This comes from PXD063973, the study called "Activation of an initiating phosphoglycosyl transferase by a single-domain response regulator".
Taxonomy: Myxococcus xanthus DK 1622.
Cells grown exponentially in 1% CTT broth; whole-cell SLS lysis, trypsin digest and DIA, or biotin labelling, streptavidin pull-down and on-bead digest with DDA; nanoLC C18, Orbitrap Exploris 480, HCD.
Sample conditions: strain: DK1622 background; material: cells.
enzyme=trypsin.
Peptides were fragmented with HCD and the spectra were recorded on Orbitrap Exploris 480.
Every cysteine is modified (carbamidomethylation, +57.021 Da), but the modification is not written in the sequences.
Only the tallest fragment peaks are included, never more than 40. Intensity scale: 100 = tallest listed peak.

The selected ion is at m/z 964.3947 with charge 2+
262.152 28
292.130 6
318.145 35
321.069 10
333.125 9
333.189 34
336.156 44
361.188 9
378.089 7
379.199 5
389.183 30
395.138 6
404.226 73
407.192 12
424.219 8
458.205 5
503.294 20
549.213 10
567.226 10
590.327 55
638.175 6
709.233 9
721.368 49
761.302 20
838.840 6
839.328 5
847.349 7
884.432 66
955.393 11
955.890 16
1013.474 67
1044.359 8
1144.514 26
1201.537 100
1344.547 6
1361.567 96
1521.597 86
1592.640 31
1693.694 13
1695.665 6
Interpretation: YATACCGMEYMSVAASR
Reliability: 99%
Lower-ranked matches: n/a
Chemical formula: C78H122N22O27S4 | Mass error: +0.8 ppm | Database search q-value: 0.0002 | Observed mass: 1926.775 Da | Termini: one end was not made by the enzyme
Fragment assignments: y2 at 262.152; b3-H2O at 318.145; int CC at 321.069; int TAC at 333.125; y3 at 333.189; b3 at 336.156; int CCG at 378.089; a4 at 379.199; b4-H2O at 389.183; y4 at 404.226; b4 at 407.192; y5 at 503.294; b5-H2O at 549.213; b5 at 567.226; y6 at 590.327; y7 at 721.368; y13^2 at 761.302; y15-NH3^2 at 838.840; y15^2 at 847.349; y8 at 884.432; precursor-H2O^2 at 955.393; precursor-NH3^2 at 955.890; y9 at 1013.474; b9 at 1044.359; y10 at 1144.514; y11 at 1201.537; y12-NH3 at 1344.547; y12 at 1361.567; y13 at 1521.597; y14 at 1592.640; y15 at 1693.694